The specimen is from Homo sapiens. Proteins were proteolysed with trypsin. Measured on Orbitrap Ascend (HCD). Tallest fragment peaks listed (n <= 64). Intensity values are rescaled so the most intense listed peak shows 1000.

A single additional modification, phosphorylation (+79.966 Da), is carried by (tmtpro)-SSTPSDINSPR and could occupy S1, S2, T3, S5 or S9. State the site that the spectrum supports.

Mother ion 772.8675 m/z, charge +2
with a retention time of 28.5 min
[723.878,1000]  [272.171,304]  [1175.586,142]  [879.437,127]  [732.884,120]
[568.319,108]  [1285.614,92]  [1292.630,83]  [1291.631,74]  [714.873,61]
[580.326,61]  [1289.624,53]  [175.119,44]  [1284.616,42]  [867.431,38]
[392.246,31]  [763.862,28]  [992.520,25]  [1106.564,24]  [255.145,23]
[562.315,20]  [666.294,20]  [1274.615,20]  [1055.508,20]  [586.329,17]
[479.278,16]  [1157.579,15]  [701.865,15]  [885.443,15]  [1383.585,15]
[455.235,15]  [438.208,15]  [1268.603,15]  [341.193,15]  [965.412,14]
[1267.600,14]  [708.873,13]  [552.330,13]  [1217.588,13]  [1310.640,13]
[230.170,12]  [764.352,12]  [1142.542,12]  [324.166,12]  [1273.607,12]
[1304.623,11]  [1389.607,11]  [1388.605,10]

Site assignment: S9 ((tmtpro)-SSTPSDINS(ph)PR). The observation of b6 at 879.437, b7 at 992.520 and b8 at 1106.564 is consistent with S9 and inconsistent with S5. Take b3 at 580.326, b6 at 879.437 and b7 at 992.520: this evidence fits S9 and not T3. The ion evidence from b3 at 580.326, b6 at 879.437 and b7 at 992.520 matches a modified S9 and not a modification on S2.

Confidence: very high
Interpreted peaks: 723.878 p-98^2, 272.171 y2, 1175.586 b9-98, 879.437 b6, 568.319 y5-98, 580.326 b3, 175.119 y1, 867.431 y8-98, 392.246 b1, 763.862 p-18^2, 992.520 b7, 1106.564 b8, 255.145 y2-17, 562.315 b3-18, 666.294 y5, 1055.508 y10-98, 479.278 b2, 455.235 y4-98, 341.193 y3-98, 965.412 y8, 552.330 a3, 764.352 p-17^2